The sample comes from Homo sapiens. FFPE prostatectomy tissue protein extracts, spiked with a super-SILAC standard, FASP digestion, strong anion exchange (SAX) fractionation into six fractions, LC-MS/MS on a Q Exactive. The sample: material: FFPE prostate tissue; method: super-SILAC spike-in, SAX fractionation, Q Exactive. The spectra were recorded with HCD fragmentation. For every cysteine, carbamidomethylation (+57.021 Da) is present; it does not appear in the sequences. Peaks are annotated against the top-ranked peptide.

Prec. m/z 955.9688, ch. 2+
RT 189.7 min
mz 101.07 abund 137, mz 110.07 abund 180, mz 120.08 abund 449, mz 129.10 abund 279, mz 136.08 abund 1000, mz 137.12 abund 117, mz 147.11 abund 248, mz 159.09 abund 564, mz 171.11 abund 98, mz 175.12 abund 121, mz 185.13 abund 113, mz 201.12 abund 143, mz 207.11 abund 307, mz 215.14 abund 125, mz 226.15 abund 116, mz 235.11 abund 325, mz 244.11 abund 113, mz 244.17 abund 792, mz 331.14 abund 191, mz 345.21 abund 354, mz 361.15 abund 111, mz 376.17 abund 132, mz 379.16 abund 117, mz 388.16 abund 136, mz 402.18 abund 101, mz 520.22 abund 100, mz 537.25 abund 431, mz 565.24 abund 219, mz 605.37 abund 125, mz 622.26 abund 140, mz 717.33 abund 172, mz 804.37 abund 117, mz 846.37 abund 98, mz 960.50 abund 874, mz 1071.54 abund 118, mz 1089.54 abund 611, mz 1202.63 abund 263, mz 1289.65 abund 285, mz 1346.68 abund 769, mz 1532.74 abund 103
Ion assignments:
ion	m/z
y1 +K	147.11
y2 +P	244.17
y3 +T	345.21
y5 +FL	605.37
y8 +PEE	960.50
y9 +E	1089.54
y10 +I	1202.63
y11 +S	1289.65
y12 +G	1346.68
b2 +YA	235.11
b4 +SG	379.16
b5 +W	565.24
b6 +G	622.26
y1-H2O	129.10
y2-H2O	226.15
y9-H2O	1071.54
b4-H2O	361.15
b8-H2O	804.37
a2	207.11
a5	537.25
int. SI	201.12
int. LT	215.14
int. SGW	331.14
int. SGWG	388.16
int. ASGW	402.18
imm F	120.08
imm Y	136.08
imm W	159.09
ID: YASGWGSIEPEEFLTPK
Assignment confidence: near certain, 99%
Alternatives: nothing close
Modifications: none
Formula: C89H127N19O28
Calculated monoisotopic mass: 1909.9098 Da
Mass error: +6.9 ppm
Matched intensity: 86%
Bonds covered: 11 of 16
Protein: Prostate-specific antigen (KLK3, P07288)
Protein positions: 153-169
Taxon: Homo sapiens